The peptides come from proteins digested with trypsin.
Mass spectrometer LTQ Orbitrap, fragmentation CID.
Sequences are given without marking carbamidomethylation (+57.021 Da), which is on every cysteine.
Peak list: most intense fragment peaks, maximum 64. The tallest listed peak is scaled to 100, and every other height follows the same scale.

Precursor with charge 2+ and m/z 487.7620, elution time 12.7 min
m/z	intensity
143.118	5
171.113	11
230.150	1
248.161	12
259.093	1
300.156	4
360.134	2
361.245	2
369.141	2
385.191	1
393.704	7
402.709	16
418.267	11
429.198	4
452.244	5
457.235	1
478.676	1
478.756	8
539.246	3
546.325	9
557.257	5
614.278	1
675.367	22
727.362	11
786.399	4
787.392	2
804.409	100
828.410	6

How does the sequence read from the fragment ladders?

Precursor at m/z 487.7620 and 2+, hence neutral mass 973.509 Da.

y series (read from the C-terminus; start 19.018, water plus a proton):
y2 248.161: +229.143 = perhaps K + T (order unknown)
y3 361.245: +113.084 = L/I
y4 418.267: +57.022 = G
y5 546.325: +128.058 = Q
y6 675.367: +129.042 = E
y7 804.409: +129.042 = E
Subtract the last y ion from the whole peptide (MH+): 170.11 = perhaps A + V, or G + L/I (order unknown)

The b ions, taken from the N-terminus, build up from a proton (1.007):
b2 171.113: +170.106 = perhaps A + V, or G + L/I (order unknown)
b3 300.156: +129.043 = E
b4 429.198: +129.042 = E
b5 557.257: +128.059 = Q
b6 614.278: +57.021 = G
b7 727.362: +113.084 = L/I
b8 828.410: +101.048 = T
From the final b ion to the whole peptide (MH+ minus water): 128.10 = K

Sequence with mass gaps: {170.106}EEQGLTK. Leu and Ile weigh the same, so both are written L.

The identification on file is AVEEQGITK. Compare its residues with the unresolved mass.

AV accounts for the 170.106 gap (calc. 170.106).
The whole peptide comes to 973.508 Da, against 973.509 measured.

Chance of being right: 99%
Labelled peaks:
143.118  a2
171.113  b2
230.150  y2-H2O
248.161  y2
259.093  internal EE
300.156  b3
361.245  y3
393.704  y7-H2O^2
402.709  y7^2
418.267  y4
429.198  b4
452.244  y8^2
478.756  p-H2O^2
539.246  b5-H2O
546.325  y5
557.257  b5
614.278  b6
675.367  y6
727.362  b7
786.399  y7-H2O
787.392  y7-NH3
804.409  y7
828.410  b8